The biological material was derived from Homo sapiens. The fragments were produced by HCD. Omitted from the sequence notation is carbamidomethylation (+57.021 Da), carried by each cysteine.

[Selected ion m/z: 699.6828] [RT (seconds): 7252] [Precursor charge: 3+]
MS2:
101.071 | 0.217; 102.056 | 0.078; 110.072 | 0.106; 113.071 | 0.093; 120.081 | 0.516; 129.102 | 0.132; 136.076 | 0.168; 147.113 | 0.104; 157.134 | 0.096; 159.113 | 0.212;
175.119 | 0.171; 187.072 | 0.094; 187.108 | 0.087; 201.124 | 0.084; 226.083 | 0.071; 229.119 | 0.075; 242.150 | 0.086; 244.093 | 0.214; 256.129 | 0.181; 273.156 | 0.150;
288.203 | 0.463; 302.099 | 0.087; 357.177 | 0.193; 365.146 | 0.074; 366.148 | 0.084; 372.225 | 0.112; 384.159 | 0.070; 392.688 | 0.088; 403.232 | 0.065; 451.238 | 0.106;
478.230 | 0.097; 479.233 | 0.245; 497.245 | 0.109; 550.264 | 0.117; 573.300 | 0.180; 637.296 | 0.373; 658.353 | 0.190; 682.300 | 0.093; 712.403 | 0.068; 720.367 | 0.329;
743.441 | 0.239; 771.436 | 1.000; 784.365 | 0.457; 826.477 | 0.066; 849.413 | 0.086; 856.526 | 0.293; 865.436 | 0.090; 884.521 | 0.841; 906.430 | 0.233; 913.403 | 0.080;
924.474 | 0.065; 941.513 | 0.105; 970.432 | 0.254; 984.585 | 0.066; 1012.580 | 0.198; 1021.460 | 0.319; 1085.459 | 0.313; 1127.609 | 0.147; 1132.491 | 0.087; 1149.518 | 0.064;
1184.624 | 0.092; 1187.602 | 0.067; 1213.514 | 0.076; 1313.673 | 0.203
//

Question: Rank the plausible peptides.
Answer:
1. SVIRDSLLQDGEFSM[Oxidation]DLR, 0.99

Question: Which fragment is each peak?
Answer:
* 101.07 = immonium Q
* 102.06 = immonium E
* 120.08 = immonium F
* 159.11 = a2
* 175.12 = y1
* 187.07 = internal-GE
* 187.11 = b2
* 201.12 = internal-SL
* 229.12 = internal-DL
* 242.15 = internal-LQ
* 244.09 = internal-QD
* 288.20 = y2
* 302.10 = internal-DGE
* 357.18 = internal-LQD
* 392.69 = y6++
* 403.23 = y3
* 550.26 = y4
* 573.30 = y5-CH4SO
* 637.30 = y5
* 658.35 = b6
* 720.37 = y6-CH4SO
* 743.44 = a7
* 771.44 = b7
* 784.37 = y6
* 849.41 = y7-CH4SO
* 856.53 = a8
* 884.52 = b8
* 906.43 = y8-CH4SO
* 913.40 = y7
* 970.43 = y8
* 984.59 = a9
* 1012.58 = b9
* 1021.46 = y9-CH4SO
* 1085.46 = y9
* 1127.61 = b10
* 1149.52 = y10-CH4SO
* 1184.62 = b11
* 1213.51 = y10
* 1313.67 = b12

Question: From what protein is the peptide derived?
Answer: Profilin-1 (PFN1, P07737), residues 72 to 89.

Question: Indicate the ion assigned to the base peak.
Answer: That's b7 at m/z 771.436, in other words the first 7 residues (SVIRDSL), charge 1+.

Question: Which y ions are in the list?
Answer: y1, y2, y3, y4, y5, y6, y7, y8, y9 and y10.

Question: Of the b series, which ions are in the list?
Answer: b2, b6, b7, b8, b9, b10, b11 and b12.